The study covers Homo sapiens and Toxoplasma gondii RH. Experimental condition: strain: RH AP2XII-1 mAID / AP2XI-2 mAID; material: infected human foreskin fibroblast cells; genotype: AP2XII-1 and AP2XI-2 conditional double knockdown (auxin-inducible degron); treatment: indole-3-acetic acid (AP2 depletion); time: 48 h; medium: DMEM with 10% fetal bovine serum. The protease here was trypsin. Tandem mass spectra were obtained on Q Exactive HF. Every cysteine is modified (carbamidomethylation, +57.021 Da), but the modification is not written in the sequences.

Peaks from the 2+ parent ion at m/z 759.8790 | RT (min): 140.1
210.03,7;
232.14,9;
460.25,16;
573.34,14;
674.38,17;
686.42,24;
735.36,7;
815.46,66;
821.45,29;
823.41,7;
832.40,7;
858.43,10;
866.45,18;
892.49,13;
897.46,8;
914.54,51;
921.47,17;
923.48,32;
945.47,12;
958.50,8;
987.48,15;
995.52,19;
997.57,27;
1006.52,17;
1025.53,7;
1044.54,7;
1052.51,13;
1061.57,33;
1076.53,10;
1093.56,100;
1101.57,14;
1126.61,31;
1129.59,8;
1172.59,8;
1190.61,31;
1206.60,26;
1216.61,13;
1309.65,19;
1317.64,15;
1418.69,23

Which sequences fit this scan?
AAGEEM(ox)VELILDGR
Confidence: secure

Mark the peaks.
815.46,y7
914.54,y8
1061.57,y9
1126.61,y10-CH4SO
1190.61,y10
997.57,y9-CH4SO
686.42,y6
460.25,y4
573.34,y5
232.14,y2
1172.59,b11
1044.54,y9-NH3

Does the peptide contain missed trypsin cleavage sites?
None.